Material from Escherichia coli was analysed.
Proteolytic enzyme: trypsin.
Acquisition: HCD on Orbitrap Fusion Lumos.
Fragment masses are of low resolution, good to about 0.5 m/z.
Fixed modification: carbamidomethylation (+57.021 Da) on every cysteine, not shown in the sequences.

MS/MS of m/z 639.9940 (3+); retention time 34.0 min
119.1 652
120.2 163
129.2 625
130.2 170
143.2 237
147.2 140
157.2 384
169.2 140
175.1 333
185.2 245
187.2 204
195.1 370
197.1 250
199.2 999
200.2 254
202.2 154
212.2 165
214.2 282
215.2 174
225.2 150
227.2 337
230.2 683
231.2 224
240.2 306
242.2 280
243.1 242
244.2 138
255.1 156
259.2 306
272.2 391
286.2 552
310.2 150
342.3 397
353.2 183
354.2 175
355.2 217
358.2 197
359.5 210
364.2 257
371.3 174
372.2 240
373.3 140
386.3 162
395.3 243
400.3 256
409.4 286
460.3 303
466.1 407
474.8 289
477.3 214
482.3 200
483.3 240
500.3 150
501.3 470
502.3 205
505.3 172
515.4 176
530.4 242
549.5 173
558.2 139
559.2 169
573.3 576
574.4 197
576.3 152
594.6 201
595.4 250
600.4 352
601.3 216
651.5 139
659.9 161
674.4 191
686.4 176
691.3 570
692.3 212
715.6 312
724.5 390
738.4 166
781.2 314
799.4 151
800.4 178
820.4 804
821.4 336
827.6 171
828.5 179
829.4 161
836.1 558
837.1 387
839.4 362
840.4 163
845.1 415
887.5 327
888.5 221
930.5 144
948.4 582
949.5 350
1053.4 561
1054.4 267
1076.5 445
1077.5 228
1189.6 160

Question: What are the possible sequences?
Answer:
* KTVAAEMPAMQCLQLAR	99%

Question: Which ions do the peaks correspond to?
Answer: 175.1 = y1, 594.6 = y10(2+), 724.5 = y12(2+), 845.1 = y15(2+), 230.2 = b2, 400.3 = b4, 828.5 = b8, 157.2 = y1-18, 212.2 = b2-18, 202.2 = a2, 600.4 = y5 or b6, 659.9 = y11(2+) or b12(2+)

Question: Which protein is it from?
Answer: Putative electron transfer flavoprotein subunit YgcR (ygcR, Q46908), residues 210 to 226.

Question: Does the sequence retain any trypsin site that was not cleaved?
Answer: The chain stayed uncut after K1, which makes 1.